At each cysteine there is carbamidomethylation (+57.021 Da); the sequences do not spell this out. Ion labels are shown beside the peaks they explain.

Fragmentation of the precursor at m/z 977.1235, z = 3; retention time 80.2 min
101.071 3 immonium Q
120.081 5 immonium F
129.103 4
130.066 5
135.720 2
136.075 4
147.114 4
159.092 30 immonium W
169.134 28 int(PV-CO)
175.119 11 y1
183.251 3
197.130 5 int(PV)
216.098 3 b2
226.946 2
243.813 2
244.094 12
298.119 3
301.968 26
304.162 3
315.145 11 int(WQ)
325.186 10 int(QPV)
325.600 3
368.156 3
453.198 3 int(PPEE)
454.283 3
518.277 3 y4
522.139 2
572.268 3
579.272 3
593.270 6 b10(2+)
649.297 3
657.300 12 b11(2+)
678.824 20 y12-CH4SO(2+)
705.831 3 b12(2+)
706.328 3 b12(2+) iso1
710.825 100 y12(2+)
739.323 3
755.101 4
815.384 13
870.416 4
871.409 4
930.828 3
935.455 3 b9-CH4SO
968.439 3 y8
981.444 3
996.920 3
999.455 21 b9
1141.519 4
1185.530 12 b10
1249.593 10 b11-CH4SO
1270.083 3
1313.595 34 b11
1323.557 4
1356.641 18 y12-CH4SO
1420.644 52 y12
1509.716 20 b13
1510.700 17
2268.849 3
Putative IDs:
1. TNM[Oxidation]LVHDTAWQPVPPEEFESSPVM[Oxidation]R, probable, 90%
Modifications: oxidation on M3 and oxidation on M24
Formula: C128H193N33O42S2
Calculated mass: 2928.3422 Da
Intensity explained: 74%
Cleavages seen: 9 of 24
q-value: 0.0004
Source protein: Omega-6 fatty acid desaturase, chloroplastic (FAD6, P46312)
Location: 214-238

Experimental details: This one is from Arabidopsis thaliana. Experimental condition: strain: Columbia-0; genotype: wild type. The peptides come from proteins digested with trypsin. Instrument = Q Exactive HF; fragmentation = HCD.